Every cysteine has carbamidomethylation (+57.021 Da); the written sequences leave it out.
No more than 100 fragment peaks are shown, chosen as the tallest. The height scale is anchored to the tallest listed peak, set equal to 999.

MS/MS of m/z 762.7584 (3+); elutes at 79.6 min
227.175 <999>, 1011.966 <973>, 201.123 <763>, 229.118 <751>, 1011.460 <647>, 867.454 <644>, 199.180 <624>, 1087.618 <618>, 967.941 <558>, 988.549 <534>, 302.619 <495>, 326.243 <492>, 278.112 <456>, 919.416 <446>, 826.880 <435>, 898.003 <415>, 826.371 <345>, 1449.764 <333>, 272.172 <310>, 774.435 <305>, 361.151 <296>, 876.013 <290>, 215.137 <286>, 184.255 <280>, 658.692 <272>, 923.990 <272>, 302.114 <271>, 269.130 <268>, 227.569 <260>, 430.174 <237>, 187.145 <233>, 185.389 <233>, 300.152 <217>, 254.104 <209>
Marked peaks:
- 272.172: y2
- 988.549: y8
- 1087.618: y9
- 898.003: y17++
- 278.112: b2
- 361.151: b3-H2O
Rank 1: YNTIGGINGPLVVLDNVKFPR
Match probability: 0.90
Modified residues: none
Monoisotopic mass: 2285.2532 Da
Share of listed intensity explained: 18%
Bond coverage: 5 of 20
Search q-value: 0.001
Protein match: Vacuolar proton pump subunit B (ASPBRDRAFT_412521, A0A1L9UY17)
Position in protein: 19-39
Taxon: Aspergillus brasiliensis
Observed mass: 2285.253 Da
Residues the ladder does not order: Y1-N2, T3-I4, G5-V12, L14-F19, P20-R21

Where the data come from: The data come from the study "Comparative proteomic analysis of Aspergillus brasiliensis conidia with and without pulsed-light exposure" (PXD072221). Species: Aspergillus brasiliensis CBS 101740. Sample details: strain: CBS 101740; material: conidia; treatment: untreated control; dose: 0 J/cm2. Digestion protease: trypsin. Which instrument? Q Exactive HF.